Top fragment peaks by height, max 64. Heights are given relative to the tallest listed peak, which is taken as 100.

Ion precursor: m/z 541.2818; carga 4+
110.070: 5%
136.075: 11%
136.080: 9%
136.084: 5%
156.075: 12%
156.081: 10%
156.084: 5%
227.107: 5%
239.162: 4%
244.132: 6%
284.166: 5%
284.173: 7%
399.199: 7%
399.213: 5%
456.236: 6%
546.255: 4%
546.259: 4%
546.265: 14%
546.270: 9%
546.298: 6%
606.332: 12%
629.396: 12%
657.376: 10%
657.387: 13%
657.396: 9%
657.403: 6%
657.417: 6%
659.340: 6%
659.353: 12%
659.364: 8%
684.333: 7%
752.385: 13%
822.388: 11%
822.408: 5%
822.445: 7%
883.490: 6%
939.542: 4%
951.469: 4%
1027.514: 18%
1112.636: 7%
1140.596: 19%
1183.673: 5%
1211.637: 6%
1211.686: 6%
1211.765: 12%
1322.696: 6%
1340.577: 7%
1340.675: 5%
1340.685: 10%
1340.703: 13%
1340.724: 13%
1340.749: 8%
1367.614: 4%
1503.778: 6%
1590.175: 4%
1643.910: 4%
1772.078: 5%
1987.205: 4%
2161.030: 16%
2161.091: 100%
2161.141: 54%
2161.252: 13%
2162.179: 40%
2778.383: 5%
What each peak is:
156.075  y1 +H
284.173  y2 +K
399.199  y3 +D
546.265  y4 +F
659.353  y5 +L
822.408  y6 +Y
951.469  y7 +E
657.387  b6
883.490  b8 +PE
1211.637  b12
606.332  b12(2+)
1340.703  b13 +E
1503.778  b14 +Y
752.385  b14(2+)
1322.696  b13-H2O
629.396  a6
110.070  Imm-H
136.075  Imm-Y
Plausible peptides: {"LRKMGAPESGLAEYLFDKH": "firm, 99%"}
PTMs: none | Backbone bonds with an ion: 9 of 18 | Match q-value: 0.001 | Protein match: Ferritin heavy chain (FTH1, P02794) | Organism: Homo sapiens | Observed mass: 2161.098 Da | Order not shown by the fragments: L1-A6, P7-E8, S9-A12

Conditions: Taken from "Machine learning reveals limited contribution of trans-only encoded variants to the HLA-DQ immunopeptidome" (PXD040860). Sample organism: Homo sapiens. The sample: run type: fraction series; strain: IHW09093; material: HLA-homozygous B lymphoblastoid cells; medium: RPMI with 15% fetal bovine serum and sodium pyruvate; extract: HLA-DQ-bound peptides (SPVL3 antibody affinity eluate); fraction: RP-HPLC fraction 23. Note that the peptides were measured with no protease digestion. Spectra from TripleTOF 5600.